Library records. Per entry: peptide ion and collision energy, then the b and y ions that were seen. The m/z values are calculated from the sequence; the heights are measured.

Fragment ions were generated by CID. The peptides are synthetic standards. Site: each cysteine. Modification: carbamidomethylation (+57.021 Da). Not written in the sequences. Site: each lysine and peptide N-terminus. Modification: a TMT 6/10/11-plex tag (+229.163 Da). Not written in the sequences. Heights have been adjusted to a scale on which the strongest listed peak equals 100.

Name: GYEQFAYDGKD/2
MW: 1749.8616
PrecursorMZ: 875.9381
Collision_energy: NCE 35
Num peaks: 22
287.1917 3 b_1
450.2550 8 b_2
491.3027 3 y_2
548.3242 84 y_3
579.2976 20 b_3
586.7929 12 y_8++
651.3142 2 y_9++
663.3511 17 y_4
707.3562 23 b_4
732.8459 3 y_10++
809.4193 66 b_10++
826.4144 35 y_5
854.4246 42 b_5
897.4515 19 y_6
925.4617 21 b_6
1044.5199 15 y_7
1088.5250 12 b_7
1172.5785 6 y_8
1203.5520 100 b_8
1260.5735 3 b_9
1301.6211 6 y_9
1464.6844 2 y_10

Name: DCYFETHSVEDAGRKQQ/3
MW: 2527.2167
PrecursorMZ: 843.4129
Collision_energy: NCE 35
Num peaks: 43
345.1971 16 b_1
394.7506 8 y_4++
423.2614 2 y_5++
458.7799 100 y_6++
505.2278 8 b_2
516.2934 13 y_7++
580.8147 2 y_8++
591.7580 9 b_7++
630.3489 7 y_9++
632.3929 16 y_3
635.2740 17 b_8++
668.2911 16 b_3
673.8649 17 y_10++
684.8082 3 b_9++
742.3943 28 y_11++
749.3295 10 b_10++
788.4940 20 y_4
792.9182 55 y_12++
806.8430 18 b_11++
815.3596 25 b_4
845.5154 2 y_5
857.4395 5 y_13++
870.8723 2 b_13++
916.5526 39 y_6
930.9737 10 y_14++
944.4022 46 b_5
948.9229 10 b_14++
1012.5054 23 y_15++
1031.5795 12 y_7
1045.4498 32 b_6
1092.5208 51 y_16++
1127.5518 5 b_15++
1160.6221 12 y_8
1182.5087 10 b_7
1191.5811 6 b_16++
1259.6906 6 y_9
1269.5408 6 b_8
1346.7225 10 y_10
1368.6091 3 b_9
1483.7815 3 y_11
1497.6517 10 b_10
1584.8291 1 y_12
1612.6787 35 b_11

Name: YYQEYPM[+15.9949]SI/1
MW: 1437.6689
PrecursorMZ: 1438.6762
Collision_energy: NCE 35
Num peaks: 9
463.2221 1 y_4
556.2969 5 b_2
684.3555 12 b_3
813.3980 44 b_4
976.4614 100 b_5
1046.4500 1 y_8
1073.5142 3 b_6
1220.5496 4 b_7
1307.5815 7 b_8

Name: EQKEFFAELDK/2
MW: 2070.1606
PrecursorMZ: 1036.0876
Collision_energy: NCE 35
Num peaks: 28
359.2128 6 b_1
376.2757 71 y_1
487.2714 6 b_2
491.3027 9 y_2
560.8238 3 b_5++
604.3867 21 y_3
634.3580 5 b_6++
669.8765 6 b_7++
733.4293 13 y_4
734.3978 21 b_8++
790.9399 8 b_9++
792.9555 9 y_9++
804.4664 19 y_5
844.5293 15 b_3
848.4534 61 b_10++
856.9848 22 y_10++
951.5349 16 y_6
973.5718 33 b_4
1098.6033 27 y_7
1120.6403 19 b_5
1227.6459 15 y_8
1267.7087 22 b_6
1338.7458 20 b_7
1467.7885 36 b_8
1580.8724 15 b_9
1584.9038 5 y_9
1695.8994 100 b_10
1712.9624 5 y_10

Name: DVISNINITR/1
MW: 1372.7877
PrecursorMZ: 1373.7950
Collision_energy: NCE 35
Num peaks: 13
444.2656 3 b_2
557.3496 5 b_3
616.3777 2 y_5
644.3817 3 b_4
730.4206 3 y_6
758.4246 9 b_5
817.4526 2 y_7
871.5087 10 b_6
930.5367 2 y_8
985.5516 17 b_7
1029.6051 100 y_9
1098.6356 15 b_8
1199.6833 13 b_9

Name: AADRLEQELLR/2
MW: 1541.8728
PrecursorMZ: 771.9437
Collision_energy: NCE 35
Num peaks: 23
288.2030 2 y_2
301.2073 7 b_1
372.2444 7 b_2
401.2871 35 y_3
443.2532 5 b_6++
487.2714 100 b_3
528.8116 95 y_8++
530.3297 9 y_4
571.8038 23 b_8++
586.3251 5 y_9++
621.8437 7 y_10++
628.3458 28 b_9++
643.3725 14 b_4
658.3882 60 y_5
684.8879 56 b_10++
787.4308 7 y_6
885.4991 51 b_6
900.5149 40 y_7
1013.5577 7 b_7
1056.6160 53 y_8
1142.6003 40 b_8
1255.6843 9 b_9
1368.7684 49 b_10

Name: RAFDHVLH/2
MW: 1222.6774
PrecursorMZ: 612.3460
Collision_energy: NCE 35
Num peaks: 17
269.1608 20 y_2
360.2055 10 b_4++
368.2292 6 y_3
384.1954 3 y_6++
386.2713 5 b_1
419.7140 4 y_7++
428.7350 8 b_5++
457.3084 2 b_2
478.2692 35 b_6++
505.2881 52 y_4
534.8112 100 b_7++
604.3768 4 b_3
719.4038 87 b_4
838.4206 7 y_7
856.4627 8 b_5
955.5311 22 b_6
1068.6152 44 b_7

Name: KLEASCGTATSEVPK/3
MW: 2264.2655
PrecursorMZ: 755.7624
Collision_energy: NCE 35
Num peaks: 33
237.1679 1 y_2++
376.2757 8 y_1
415.2810 6 b_3++
450.7996 2 b_4++
473.3285 84 y_2
480.7818 1 y_7++
494.3156 2 b_5++
559.8163 1 y_9++
572.3969 13 y_3
574.3309 3 b_6++
587.4281 3 b_1
602.8417 4 b_7++
639.8317 1 y_10++
653.3655 27 b_8++
683.3477 9 y_11++
688.8840 42 b_9++
701.4395 42 y_4
718.8663 5 y_12++
739.4079 38 b_10++
783.3876 7 y_13++
788.4716 15 y_5
829.5547 4 b_3
847.4452 55 b_12++
889.5192 15 y_6
896.9794 100 b_13++
900.5919 5 b_4
945.5058 5 b_14++
960.5563 8 y_7
987.6239 2 b_5
1061.6040 2 y_8
1118.6255 4 y_9
1278.6561 1 y_10
1305.7236 1 b_8

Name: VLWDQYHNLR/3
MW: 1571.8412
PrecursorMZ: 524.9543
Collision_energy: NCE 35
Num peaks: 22
175.1190 24 y_1
270.1561 32 y_4++
288.2030 13 y_2
329.2386 11 b_1
351.6877 21 y_5++
402.2459 42 y_3
415.7170 21 y_6++
442.3227 39 b_2
473.2305 21 y_7++
539.3049 79 y_4
566.2701 5 y_8++
586.3085 18 b_7++
622.8122 5 y_9++
628.4020 47 b_3
643.3300 100 b_8++
699.8720 55 b_9++
702.3682 34 y_5
743.4290 79 b_4
830.4268 11 y_6
871.4875 29 b_5
945.4537 3 y_7
1034.5509 16 b_6